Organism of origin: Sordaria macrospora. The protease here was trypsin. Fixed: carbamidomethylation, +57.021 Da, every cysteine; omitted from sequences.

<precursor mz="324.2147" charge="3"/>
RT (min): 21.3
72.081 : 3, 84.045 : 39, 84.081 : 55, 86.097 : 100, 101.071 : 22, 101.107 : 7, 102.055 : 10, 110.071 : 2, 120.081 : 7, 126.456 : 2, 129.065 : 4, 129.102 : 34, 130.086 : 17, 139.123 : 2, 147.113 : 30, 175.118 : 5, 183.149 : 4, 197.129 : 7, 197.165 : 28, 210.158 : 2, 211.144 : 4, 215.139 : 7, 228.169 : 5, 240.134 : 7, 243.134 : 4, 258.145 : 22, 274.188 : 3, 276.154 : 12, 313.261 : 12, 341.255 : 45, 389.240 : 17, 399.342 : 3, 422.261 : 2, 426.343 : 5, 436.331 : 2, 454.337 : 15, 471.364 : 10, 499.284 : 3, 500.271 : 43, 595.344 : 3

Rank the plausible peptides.
KVILQLEK
ID confidence: firm

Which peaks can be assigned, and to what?
86.097 imm L/I; 84.081 imm K-NH3; 341.255 b3; 500.271 y4-NH3; 84.045 imm E-H2O; 129.102 y1-H2O; 147.113 y1; 258.145 y2-H2O; 101.071 imm Q; 389.240 y3; 130.086 y1-NH3; 454.337 b4; 276.154 y2; 313.261 a3; 102.055 imm E; 215.139 int(LE-CO); 101.107 a1; 228.169 b2; 426.343 a4; 211.144 b2-NH3; 243.134 int(LE); 499.284 y4-H2O; 72.081 imm V; 210.158 b2-H2O; 436.331 b4-H2O

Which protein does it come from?
Uncharacterized protein (SMACR_08584, A0A8S8ZQI8), residues 189 to 196.

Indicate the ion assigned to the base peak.
Peak m/z 86.097 -> imm L/I: the immonium ion of leucine or isoleucine.

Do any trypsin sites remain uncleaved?
Yes; the enzyme missed 1, after K1.